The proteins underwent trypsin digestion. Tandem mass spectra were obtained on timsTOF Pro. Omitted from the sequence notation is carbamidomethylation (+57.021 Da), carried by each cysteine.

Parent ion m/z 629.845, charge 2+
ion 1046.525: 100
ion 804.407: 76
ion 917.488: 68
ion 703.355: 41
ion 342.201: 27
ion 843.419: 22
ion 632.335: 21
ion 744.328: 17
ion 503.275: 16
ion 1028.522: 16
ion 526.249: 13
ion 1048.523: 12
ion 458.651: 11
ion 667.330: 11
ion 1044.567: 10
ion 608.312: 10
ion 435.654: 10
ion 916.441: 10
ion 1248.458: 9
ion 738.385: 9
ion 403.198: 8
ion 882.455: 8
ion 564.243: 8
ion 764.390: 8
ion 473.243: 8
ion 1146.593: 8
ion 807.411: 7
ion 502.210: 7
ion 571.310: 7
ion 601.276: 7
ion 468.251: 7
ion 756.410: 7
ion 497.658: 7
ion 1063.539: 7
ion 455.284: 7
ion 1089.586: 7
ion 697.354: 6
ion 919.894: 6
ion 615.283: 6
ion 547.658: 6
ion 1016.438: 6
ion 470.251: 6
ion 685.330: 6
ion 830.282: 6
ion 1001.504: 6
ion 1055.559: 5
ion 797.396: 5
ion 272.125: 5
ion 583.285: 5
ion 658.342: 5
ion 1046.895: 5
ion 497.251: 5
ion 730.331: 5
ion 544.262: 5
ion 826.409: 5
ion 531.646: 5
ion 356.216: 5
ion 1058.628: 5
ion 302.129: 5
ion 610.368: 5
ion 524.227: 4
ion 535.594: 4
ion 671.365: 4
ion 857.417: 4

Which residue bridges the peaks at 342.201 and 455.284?
A gap of 113.083 fits leucine or isoleucine (L/I), residue mass 113.084.

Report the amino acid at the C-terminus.
That is lysine (K).

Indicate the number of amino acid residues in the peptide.
12 residues in total.

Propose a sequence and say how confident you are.
VIEITAEAEVGK [99%]

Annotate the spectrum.
* 272.125 = AEA internal
* 342.201 = b3
* 356.216 = IEI internal
* 455.284 = b4
* 503.275 = y5
* 571.310 = y11-H2O++
* 703.355 = y7
* 756.410 = b7
* 804.407 = y8
* 917.488 = y9
* 1028.522 = y10-H2O
* 1046.525 = y10
* 1055.559 = b10

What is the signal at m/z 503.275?
The peak at m/z 503.275 comes from y5, that is, the last 5 residues (AEVGK), charge 1+.